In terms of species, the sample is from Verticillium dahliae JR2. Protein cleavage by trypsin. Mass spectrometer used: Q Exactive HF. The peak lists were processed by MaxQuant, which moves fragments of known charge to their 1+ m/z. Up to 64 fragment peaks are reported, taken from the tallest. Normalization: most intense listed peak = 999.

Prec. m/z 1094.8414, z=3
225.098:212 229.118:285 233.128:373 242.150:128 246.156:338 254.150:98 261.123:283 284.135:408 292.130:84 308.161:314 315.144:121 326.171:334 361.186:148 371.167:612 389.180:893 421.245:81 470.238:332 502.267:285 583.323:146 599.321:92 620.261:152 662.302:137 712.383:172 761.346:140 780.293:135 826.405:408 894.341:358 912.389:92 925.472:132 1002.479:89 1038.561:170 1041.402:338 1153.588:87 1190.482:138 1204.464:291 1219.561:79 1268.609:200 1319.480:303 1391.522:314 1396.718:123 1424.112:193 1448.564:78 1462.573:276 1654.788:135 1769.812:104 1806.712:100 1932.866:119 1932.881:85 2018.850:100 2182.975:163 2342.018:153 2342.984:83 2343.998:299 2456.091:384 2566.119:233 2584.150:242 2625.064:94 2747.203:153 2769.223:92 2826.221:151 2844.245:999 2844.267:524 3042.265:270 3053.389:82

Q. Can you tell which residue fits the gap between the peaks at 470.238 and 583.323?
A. That is a gap of 113.085, so it matches leucine or isoleucine (L/I) (residue mass 113.084).

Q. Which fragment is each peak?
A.
284.135,y3 +HAG
371.167,y4 +S
470.238,y5 +V
583.323,y6 +I
826.405,y8 +NE
925.472,y9 +V
1038.561,y10 +L
1153.588,y11 +D
1268.609,y12 +D
1396.718,y13 +K
1654.788,y15 +EE
1769.812,y16 +D
1932.881,y17 +Y
2182.975,y19 +SY
2456.091,y21 +IC(cam)
2584.150,y22 +Q
2747.203,y23 +Y
2844.267,y24 +P
229.118,b2 +EV
326.171,b3 +P
2566.119,y22-H2O
308.161,b3-H2O
421.245,b4-H2O
225.098,int(SH)
233.128,int(PY-CO)
242.150,int(QI)
261.123,int(PY)
292.130,int(YQ)
389.180,int(PYQ)
502.267,int(LPYQ)
599.321,int(PLPYQ)

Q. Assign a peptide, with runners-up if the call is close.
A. EVPLPYQIC(cam)SYYDEEKDDLVNEIVSHAG, near certain

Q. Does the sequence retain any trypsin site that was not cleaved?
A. Number missed: 1, directly after K16.

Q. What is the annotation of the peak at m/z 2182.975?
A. m/z: 2182.975 | Ion: y19 | Description: the last 19 residues (SYYDEEKDDLVNEIVSHAG), charge 1+

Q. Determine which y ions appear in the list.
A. y3, y4, y5, y6, y8, y9, y10, y11, y12, y13, y15, y16, y17, y19, y21, y22, y23 and y24.

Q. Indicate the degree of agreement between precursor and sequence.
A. Error -1.5 ppm vs. calculated m/z 1094.8431.